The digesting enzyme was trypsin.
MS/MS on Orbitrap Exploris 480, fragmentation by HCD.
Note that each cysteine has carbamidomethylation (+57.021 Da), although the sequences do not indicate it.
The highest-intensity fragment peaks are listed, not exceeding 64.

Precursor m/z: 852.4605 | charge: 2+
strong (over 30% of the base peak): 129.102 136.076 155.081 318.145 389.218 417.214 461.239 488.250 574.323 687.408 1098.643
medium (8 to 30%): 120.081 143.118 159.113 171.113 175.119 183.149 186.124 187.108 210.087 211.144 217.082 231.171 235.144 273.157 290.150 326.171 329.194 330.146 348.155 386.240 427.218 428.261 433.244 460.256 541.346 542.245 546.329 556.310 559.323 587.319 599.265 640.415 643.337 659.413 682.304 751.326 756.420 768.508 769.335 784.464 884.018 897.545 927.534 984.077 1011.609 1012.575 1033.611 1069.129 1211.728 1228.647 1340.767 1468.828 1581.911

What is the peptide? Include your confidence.
IPSYILPIDTDGTSVL
How sure: 99%

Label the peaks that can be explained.
574.323 [b5], 687.408 [b6], 461.239 [b4], 136.076 [imm(Y)], 546.329 [a5], 1012.575 [b9], 542.245 [internal PIDTD], 897.545 [b8], 348.155 [internal PSY], 326.171 [internal PID], 211.144 [b2], 231.171 [y2], 433.244 [a4], 659.413 [a6], 183.149 [a2], 556.310 [b5-H2O], 599.265 [internal PIDTDG], 1228.647 [b11], 784.464 [b7], 427.218 [internal PIDT], 330.146 [internal PSY-H2O]